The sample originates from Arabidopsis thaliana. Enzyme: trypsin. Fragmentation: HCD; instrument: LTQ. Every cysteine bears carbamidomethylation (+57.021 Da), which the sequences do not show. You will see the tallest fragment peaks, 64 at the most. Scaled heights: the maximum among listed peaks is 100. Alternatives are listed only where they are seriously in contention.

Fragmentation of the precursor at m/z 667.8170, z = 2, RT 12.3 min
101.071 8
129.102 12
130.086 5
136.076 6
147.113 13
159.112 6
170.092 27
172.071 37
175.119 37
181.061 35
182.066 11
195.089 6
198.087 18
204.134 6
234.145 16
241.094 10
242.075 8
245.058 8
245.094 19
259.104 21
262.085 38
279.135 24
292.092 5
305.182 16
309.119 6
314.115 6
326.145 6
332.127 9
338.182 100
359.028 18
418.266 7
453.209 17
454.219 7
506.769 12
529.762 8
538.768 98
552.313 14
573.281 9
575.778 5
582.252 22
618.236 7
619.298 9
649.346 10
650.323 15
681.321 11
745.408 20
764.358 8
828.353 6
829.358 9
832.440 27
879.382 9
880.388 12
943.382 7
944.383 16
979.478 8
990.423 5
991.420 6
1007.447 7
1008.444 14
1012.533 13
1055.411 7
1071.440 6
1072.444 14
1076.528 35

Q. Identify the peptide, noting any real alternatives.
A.
1. NGSPM[Oxidation]SPTEIASK | secure

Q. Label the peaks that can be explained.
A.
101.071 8 ?
129.102 12 y1-H2O
130.086 5 y1-NH3
136.076 6 ?
147.113 13 y1
159.112 6 ?
170.092 27 ?
172.071 37 b2
175.119 37 ?
181.061 35 ?
182.066 11 ?
195.089 6 ?
198.087 18 ?
204.134 6 ?
234.145 16 y2
241.094 10 b3-H2O
242.075 8 b3-NH3
245.058 8 ?
245.094 19 ?
259.104 21 b3
262.085 38 ?
279.135 24 ?
292.092 5 ?
305.182 16 y3
309.119 6 ?
314.115 6 int. SPM[Oxidation]-H2O
326.145 6 ?
332.127 9 int. SPM[Oxidation]
338.182 100 ?
359.028 18 ?
418.266 7 y4
453.209 17 ?
454.219 7 ?
506.769 12 y10-CH4SO 2+
529.762 8 y10-H2O 2+
538.768 98 y10 2+
552.313 14 ?
573.281 9 y11-H2O 2+
575.778 5 ?
582.252 22 ?
618.236 7 ?
619.298 9 ?
649.346 10 ?
650.323 15 ?
681.321 11 ?
745.408 20 y7
764.358 8 ?
828.353 6 ?
829.358 9 ?
832.440 27 y8
879.382 9 ?
880.388 12 ?
943.382 7 ?
944.383 16 ?
979.478 8 y9
990.423 5 ?
991.420 6 ?
1007.447 7 ?
1008.444 14 ?
1012.533 13 y10-CH4SO
1055.411 7 ?
1071.440 6 ?
1072.444 14 ?
1076.528 35 y10

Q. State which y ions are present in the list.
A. y1, y2, y3, y4, y7, y8, y9 and y10.

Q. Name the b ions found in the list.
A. b2 and b3.